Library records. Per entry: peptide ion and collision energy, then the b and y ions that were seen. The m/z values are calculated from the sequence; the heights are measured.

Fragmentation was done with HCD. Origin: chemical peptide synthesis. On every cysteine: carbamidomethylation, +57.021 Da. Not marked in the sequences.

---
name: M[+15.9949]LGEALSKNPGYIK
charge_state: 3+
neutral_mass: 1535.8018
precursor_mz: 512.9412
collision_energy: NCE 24
mass_to_charge: [147.113,260.197,261.127,289.171,318.148,346.192,410.240,423.260,447.191,453.756,480.282,480.745,510.298,518.228,545.816,557.782,577.334,610.338,631.312,638.848,691.377,695.390,819.472,846.439,906.504,1019.588,1090.625]
intensity: [6,2,10,5,1,3,3,1,1,6,2,1,8,2,9,1,18,5,3,100,12,22,2,1,4,1,1]
ann: ["y1","y2","b2","y5^2","b3","y6^2","y7^2","y3","b4","y8^2","y4","b9^2","y9^2","b5","y10^2","b11^2","y5","y11^2","b6","y12^2","y6","y13^2","y7","b8","y8","y9","y10"]

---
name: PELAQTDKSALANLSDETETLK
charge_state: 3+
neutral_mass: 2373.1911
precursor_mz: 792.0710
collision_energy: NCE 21
mass_to_charge: [147.113,227.103,340.187,411.224,521.264,539.282,577.806,613.325,670.346,726.888,755.357,770.404,835.404,922.436,982.495,1018.013,1035.520,1149.563]
intensity: [12,27,13,14,11,9,14,33,44,58,17,45,27,100,16,21,24,32]
ann: ["y1","b2","b3","b4","b10^2","b5","b11^2","b12^2","b13^2","b14^2","b7","b15^2","y7","y8","y18^2","y19^2","y9","y10"]

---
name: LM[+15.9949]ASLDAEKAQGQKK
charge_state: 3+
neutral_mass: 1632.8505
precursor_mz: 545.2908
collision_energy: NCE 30
mass_to_charge: [147.113,261.127,275.208,330.195,332.164,394.243,403.266,419.196,458.764,460.288,494.283,532.280,551.796,587.792,588.346,608.338,647.307,651.854,659.383,687.373,718.344,760.891,787.478,916.521,987.558,1102.585,1215.669,1302.701]
intensity: [6,20,3,1,4,4,1,1,1,4,10,1,8,1,3,9,1,24,7,100,1,28,3,2,2,2,1,1]
ann: ["y1","b2","y2","y6^2","b3","y7^2","y3","b4","y8^2","y4","y9^2","b5","y10^2","b11^2","y5","y11^2","b6","y12^2","y6","y13^2","b7","y14^2","y7","y8","y9","y10","y11","y12"]